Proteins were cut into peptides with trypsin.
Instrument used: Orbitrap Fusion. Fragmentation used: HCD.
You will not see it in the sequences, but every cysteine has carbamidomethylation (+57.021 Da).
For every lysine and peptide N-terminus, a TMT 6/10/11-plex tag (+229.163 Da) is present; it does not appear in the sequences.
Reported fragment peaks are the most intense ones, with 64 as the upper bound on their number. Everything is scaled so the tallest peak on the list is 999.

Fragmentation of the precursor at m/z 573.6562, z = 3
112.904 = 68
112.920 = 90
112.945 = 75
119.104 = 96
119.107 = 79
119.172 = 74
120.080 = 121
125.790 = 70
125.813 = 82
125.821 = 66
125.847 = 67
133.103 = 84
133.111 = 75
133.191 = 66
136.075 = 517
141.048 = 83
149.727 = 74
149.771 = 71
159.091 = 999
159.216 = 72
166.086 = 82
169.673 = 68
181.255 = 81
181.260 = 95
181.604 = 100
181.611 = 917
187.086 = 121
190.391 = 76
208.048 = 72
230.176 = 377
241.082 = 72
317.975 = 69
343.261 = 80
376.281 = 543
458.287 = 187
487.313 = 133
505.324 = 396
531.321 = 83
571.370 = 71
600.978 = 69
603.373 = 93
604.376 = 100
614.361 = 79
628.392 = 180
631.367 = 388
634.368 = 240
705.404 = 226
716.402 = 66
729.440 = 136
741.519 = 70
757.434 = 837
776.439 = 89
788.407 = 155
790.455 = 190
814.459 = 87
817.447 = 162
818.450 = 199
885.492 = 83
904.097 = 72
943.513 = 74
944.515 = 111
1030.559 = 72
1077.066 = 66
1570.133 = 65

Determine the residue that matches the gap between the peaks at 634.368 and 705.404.
The gap equals 71.036 and corresponds to alanine (A), which has a residue mass of 71.037.

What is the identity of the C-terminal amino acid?
Lysine (K).

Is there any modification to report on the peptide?
No, none to report.

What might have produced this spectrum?
  IDLGEWAAEEK [99%]

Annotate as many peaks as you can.
* 376.281 = y1+ +K
* 505.324 = y2+ +E
* 634.368 = y3+ +E
* 705.404 = y4+ +A
* 776.439 = y5+ +A
* 343.261 = b1+ +I
* 458.287 = b2+ +D
* 571.370 = b3+ +L
* 628.392 = b4+ +G
* 757.434 = b5+ +E
* 943.513 = b6+ +W
* 487.313 = y2-H2O+
* 944.515 = y6-H2O+
* 729.440 = a5+
* 159.091 = imm. W

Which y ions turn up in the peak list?
y1, y2, y3, y4 and y5.